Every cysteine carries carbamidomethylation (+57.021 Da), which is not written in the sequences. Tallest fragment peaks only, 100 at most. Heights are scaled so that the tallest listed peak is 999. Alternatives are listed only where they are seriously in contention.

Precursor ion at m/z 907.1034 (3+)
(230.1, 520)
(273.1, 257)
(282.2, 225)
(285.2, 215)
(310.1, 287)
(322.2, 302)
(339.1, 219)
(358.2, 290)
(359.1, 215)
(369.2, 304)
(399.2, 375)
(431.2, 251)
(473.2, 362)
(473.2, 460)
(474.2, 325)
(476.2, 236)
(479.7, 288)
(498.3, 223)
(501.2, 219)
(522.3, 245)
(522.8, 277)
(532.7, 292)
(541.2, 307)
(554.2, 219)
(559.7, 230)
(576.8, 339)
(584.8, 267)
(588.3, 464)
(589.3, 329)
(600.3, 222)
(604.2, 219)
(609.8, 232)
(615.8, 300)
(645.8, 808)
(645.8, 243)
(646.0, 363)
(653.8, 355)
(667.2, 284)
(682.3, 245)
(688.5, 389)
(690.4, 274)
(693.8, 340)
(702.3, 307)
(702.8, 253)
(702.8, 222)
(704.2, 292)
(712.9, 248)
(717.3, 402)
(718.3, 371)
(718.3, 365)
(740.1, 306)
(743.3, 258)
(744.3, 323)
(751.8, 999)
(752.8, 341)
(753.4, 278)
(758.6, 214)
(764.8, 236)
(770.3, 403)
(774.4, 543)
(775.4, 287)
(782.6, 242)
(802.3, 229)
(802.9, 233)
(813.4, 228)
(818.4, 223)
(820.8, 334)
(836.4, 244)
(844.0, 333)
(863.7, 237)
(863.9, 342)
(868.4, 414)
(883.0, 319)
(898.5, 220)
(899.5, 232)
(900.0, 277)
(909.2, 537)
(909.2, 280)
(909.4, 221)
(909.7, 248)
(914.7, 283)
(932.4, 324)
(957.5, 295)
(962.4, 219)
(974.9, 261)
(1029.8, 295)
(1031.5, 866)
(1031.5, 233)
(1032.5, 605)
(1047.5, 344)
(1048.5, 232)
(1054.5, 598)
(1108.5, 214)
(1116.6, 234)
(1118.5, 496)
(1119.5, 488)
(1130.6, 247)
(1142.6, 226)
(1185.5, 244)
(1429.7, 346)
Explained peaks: 473.2 (y4), 717.3 (y6 +PM[+15.9949]), 774.4 (y7 +G), 1031.5 (y10 +AAD), 1118.5 (y11 +S), 559.7 (y11(2+)), 1429.7 (y14 +LVV), 1130.6 (y23(2+)), 588.3 (b6), 645.8 (b13(2+)), 702.3 (b14(2+) +L), 751.8 (b15(2+) +V), 358.2 (y3-H2O), 770.3 (b8-NH3), 775.4 (y7+i)
Possible identities:
1) NMITGAAQM[+15.9949]DGAILVVSAADGPM[+15.9949]PQTK (confidence 0.65)
2) NM[+15.9949]ITGAAQMDGAILVVSAADGPM[+15.9949]PQTK (confidence 0.20)
Same sequence; the site is what is uncertain.
Neutral mass: 2718.288 Da

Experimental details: Sample origin: Euglena gracilis. Conditions of this sample: strain: NIES-48; material: cells; treatment: anaerobic (sealed, dark, no shaking, 2 days); medium: nitrogen-free modified Cramer-Myers medium pH 3.5; extract: K-epsilon-GG ubiquitin remnant peptide enrichment; method: timsTOF HT, 60 min gradient, DDA. The protease used was trypsin. Fragments were measured at unit resolution, so match them within 0.5 m/z.